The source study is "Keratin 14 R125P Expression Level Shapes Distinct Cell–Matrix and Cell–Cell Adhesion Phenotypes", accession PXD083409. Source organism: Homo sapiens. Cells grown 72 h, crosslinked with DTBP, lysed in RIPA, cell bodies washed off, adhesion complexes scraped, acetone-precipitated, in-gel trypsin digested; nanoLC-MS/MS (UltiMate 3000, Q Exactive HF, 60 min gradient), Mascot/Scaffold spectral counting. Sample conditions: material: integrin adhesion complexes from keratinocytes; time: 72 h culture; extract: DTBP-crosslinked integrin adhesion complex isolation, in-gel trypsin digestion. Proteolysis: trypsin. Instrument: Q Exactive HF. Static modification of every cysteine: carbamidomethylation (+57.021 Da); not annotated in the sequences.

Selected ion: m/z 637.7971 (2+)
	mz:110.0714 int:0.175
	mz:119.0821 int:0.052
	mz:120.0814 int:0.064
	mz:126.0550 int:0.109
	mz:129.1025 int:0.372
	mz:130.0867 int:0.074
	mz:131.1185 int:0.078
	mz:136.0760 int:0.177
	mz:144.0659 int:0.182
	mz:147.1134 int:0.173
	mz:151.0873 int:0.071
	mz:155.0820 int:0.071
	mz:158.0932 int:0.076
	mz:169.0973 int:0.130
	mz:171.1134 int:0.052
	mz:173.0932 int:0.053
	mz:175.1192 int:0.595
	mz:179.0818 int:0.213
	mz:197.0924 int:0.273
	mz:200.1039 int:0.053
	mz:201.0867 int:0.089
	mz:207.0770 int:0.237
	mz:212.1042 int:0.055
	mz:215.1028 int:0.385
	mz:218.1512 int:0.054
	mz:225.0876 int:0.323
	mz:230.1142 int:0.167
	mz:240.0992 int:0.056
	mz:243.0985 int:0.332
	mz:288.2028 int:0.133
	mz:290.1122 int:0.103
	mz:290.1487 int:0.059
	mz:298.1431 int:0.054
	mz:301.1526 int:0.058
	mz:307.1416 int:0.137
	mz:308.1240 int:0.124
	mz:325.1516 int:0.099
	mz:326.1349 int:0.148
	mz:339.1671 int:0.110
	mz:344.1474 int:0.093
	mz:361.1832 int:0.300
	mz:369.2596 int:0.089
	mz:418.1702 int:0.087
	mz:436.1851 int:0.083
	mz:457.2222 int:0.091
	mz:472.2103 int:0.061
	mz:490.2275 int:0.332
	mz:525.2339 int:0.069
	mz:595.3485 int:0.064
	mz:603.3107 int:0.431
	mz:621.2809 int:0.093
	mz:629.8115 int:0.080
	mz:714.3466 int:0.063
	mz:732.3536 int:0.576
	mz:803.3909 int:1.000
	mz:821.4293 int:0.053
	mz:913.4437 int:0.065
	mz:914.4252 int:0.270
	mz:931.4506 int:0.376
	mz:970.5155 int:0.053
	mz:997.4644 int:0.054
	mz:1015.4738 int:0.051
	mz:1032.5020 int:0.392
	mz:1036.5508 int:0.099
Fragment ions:
y1 +R	175.1192
y2 +D	290.1487
y3 +A	361.1832
y4 +E	490.2275
y5 +I	603.3107
y6 +E	732.3536
y7 +A	803.3909
y8 +Q	931.4506
y9 +T	1032.5020
b2 +(ac)-EA	243.0985
b3 +T	344.1474
b4 +Q	472.2103
b8	914.4252
y1-NH3	158.0932
y6-H2O	714.3466
y8-H2O	913.4437
y8-H2O++	457.2222
y9-NH3	1015.4738
b2-H2O	225.0876
b3-H2O	326.1349
b5-H2O	525.2339
a1	144.0659
a2	215.1028
AT-H2O internal	155.0820
AT internal	173.0932
QA internal	200.1039
AE internal	201.0867
TQ-H2O internal	212.1042
TQ internal	230.1142
ATQ internal	301.1526
Matches:
#1 (ac)-EATQAEIEADR | 0.70
#2 something unlisted | 0.30